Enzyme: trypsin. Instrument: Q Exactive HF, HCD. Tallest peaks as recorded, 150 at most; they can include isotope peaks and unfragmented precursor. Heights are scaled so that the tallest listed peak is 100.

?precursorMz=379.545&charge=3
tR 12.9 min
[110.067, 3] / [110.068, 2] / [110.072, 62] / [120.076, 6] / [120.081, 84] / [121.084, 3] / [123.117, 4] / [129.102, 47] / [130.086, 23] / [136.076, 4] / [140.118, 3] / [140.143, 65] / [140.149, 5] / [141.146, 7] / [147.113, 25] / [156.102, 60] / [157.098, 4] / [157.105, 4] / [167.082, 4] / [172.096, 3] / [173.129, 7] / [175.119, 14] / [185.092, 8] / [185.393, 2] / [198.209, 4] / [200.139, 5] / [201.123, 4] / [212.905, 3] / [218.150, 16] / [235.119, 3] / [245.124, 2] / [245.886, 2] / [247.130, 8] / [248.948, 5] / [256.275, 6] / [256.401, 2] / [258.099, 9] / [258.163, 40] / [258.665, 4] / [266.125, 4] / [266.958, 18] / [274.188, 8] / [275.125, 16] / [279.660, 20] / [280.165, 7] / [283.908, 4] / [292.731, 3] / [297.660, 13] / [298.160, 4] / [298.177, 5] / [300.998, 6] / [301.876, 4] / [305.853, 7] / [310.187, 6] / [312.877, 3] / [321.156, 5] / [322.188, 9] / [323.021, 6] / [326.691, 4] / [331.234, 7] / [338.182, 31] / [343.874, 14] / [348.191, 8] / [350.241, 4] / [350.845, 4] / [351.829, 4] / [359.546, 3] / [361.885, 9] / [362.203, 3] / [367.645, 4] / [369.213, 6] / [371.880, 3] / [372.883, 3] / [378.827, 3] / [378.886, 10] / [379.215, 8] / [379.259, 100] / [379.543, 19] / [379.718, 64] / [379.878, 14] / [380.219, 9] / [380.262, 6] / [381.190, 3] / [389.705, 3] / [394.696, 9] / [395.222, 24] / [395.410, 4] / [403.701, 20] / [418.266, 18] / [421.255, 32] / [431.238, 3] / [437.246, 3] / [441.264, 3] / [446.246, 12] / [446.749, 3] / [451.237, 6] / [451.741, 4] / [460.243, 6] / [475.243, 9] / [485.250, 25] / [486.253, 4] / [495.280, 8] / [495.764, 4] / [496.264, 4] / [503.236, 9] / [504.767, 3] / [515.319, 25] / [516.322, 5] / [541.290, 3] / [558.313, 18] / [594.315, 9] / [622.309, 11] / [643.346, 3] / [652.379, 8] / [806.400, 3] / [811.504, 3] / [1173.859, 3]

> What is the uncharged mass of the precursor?
Taking the proton mass 1.00728 off the m/z and then multiplying by 3 gives 1135.613 Da.

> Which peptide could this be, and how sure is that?
FK(lac)HHPSIAK, probability 90%

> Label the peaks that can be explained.
147.113  y1
218.150  y2
331.234  y3
418.266  y4
515.319  y5
258.163  y5++
652.379  y6
326.691  y6++
395.222  y7++
495.280  y8++
348.191  b2
485.250  b3
622.309  b4
806.400  b6
403.701  b6++
460.243  b7++
495.764  b8++
129.102  y1-H2O
130.086  y1-NH3
200.139  y2-H2O
201.123  y2-NH3
394.696  b6-H2O++
451.237  b7-H2O++
594.315  a4
379.543  prec+++
157.098  int(PS-CO)
167.082  int(PS-H2O)
185.092  int(PS)
235.119  int(HP)
247.130  int(HH-CO)
275.125  int(HH)
280.165  int(PSI-H2O)
298.177  int(PSI)
310.187  int(K(lac)H-CO)
338.182  int(K(lac)H)
369.213  int(PSIA)
475.243  int(K(lac)HH)
110.072  H immonium
120.081  F immonium
121.084  F immonium isotope
258.665  y5++ isotope
379.878  prec+++ isotope
451.741  b7-H2O++ isotope
486.253  b3 isotope
496.264  b8++ isotope
516.322  y5 isotope

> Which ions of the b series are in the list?
b2, b3, b4, b6, b7 and b8.

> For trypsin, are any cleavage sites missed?
Count: 0.